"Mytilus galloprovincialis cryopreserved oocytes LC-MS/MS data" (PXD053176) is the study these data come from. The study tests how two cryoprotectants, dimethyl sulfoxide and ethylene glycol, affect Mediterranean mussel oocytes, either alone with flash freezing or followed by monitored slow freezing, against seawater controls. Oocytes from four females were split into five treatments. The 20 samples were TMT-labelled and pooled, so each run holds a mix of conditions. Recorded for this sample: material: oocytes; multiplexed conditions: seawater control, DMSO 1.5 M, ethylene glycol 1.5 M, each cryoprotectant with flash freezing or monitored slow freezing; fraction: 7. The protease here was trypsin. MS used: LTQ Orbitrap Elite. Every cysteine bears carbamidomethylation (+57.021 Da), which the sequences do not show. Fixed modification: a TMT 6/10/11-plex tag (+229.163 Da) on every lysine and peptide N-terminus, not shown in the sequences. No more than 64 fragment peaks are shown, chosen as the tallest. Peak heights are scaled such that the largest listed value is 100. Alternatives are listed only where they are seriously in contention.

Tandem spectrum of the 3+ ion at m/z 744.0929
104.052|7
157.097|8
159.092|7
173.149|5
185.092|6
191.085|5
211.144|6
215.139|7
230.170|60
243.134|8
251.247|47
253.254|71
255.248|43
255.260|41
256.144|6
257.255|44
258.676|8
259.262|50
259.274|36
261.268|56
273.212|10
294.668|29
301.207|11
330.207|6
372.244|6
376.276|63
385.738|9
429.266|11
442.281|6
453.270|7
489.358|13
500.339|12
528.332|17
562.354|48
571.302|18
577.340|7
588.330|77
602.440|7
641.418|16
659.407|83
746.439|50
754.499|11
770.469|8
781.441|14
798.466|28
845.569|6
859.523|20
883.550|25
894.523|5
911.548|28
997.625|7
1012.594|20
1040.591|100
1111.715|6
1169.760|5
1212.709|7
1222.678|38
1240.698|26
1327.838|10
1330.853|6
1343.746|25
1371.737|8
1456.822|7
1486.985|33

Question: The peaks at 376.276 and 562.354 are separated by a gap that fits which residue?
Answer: They sit 186.078 apart, and that matches tryptophan (W) (residue mass 186.079).

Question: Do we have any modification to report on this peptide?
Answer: No reportable modification.

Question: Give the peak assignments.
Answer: [(376.276, "y1 +K"), (562.354, "y2 +W"), (659.407, "y3 +P"), (330.207, "y3^2+"), (746.439, "y4 +S"), (859.523, "y5 +I"), (588.330, "b3 +RSD"), (294.668, "b3^2+"), (798.466, "b5 +PL"), (911.548, "b6 +L"), (1040.591, "b7 +E"), (577.340, "b8^2+ +I"), (1240.698, "b9 +S"), (1371.737, "b10 +M"), (571.302, "b3-NH3"), (781.441, "b5-NH3"), (894.523, "b6-NH3"), (770.469, "a5"), (883.550, "a6"), (1012.594, "a7"), (1212.709, "a9"), (1343.746, "a10"), (157.097, "internal-SP-CO"), (185.092, "internal-SP"), (211.144, "internal-PL"), (215.139, "internal-LE-CO"), (243.134, "internal-LE"), (453.270, "internal-PLLE"), (104.052, "immonium M"), (159.092, "immonium W"), (230.170, "tag ion")]

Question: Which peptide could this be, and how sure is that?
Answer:
#1 RSDPLLEISMISPWK (prob. 99%)

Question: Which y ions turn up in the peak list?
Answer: y1, y2, y3, y4 and y5.